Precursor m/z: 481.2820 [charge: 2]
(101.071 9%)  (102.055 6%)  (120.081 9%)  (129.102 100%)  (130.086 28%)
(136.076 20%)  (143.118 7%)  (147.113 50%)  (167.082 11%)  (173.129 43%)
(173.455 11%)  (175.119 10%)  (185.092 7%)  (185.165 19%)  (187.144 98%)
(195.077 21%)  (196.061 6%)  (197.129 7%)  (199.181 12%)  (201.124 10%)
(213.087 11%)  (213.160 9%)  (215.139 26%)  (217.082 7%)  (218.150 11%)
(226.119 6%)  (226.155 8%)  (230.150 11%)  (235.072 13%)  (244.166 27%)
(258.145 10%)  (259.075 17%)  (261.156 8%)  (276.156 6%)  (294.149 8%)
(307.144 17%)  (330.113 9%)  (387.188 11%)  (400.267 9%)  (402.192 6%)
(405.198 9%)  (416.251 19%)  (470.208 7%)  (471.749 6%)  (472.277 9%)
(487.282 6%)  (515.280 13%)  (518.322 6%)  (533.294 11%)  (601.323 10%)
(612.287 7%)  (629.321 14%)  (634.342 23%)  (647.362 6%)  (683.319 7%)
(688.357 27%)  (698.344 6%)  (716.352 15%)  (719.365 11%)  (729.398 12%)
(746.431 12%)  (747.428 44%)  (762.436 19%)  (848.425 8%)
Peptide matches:
1) TLLTKEEK	99%
Elemental formula: C42H76N10O15
Share of listed intensity explained: 44%
Bonds covered: 6 of 7
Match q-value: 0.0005
Organism: Fusobacterium nucleatum
Fragment annotation:
102.06 imm E
129.10 y1-18
130.09 y1-17
147.11 y1
187.14 a2
197.13 b2-18
215.14 b2
258.15 y2-18
276.16 y2
387.19 y3-18
405.20 y3
472.28 precursor-18^2
515.28 y4-18
533.29 y4
634.34 y5
747.43 y6

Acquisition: This sample is of Fusobacterium nucleatum subsp. nucleatum ATCC 23726 origin. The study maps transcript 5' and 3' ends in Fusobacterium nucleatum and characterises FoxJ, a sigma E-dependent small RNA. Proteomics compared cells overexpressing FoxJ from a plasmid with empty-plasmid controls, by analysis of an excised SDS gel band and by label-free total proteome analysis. Sample details: strain: ATCC 23726; material: cells; genome: NZ_CP028109.1. Proteolytic enzyme: trypsin. Instrument = Orbitrap Fusion; fragmentation = HCD.